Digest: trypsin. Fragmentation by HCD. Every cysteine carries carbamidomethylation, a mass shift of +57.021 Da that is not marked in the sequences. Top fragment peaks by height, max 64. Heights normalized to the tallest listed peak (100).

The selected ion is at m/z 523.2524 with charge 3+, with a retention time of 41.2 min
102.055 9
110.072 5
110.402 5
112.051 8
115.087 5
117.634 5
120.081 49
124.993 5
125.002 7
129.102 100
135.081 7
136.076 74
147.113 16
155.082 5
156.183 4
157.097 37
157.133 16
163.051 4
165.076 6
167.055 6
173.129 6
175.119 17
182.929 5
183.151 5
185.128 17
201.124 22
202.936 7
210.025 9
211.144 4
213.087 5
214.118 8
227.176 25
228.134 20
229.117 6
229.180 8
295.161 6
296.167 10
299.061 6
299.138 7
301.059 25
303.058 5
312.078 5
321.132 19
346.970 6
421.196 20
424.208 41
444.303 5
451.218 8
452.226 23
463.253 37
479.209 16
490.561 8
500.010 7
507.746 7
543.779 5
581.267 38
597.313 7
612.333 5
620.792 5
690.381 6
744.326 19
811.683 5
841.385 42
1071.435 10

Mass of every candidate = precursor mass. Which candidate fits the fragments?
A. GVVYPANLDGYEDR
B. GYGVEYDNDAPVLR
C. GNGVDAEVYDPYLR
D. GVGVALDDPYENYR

Candidate D, GVGVALDDPYENYR. Tally of matched b and y ions: 2 for A, 1 for B, 2 for C and 10 for D.

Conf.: 99%
Fragment matches: 129.102 a2, 136.076 Imm-Y, 841.385 y6, 581.267 y4, 157.097 b2, 452.226 y3, 201.124 int. LD-CO, 421.196 y6^2+, 228.134 int. GVA, 744.326 y5, 175.119 y1, 185.128 int. AL, 157.133 int. AL-CO, 1071.435 y8, 102.055 Imm-E, 214.118 b3, 229.117 int. LD, 612.333 b7, 213.087 int. DP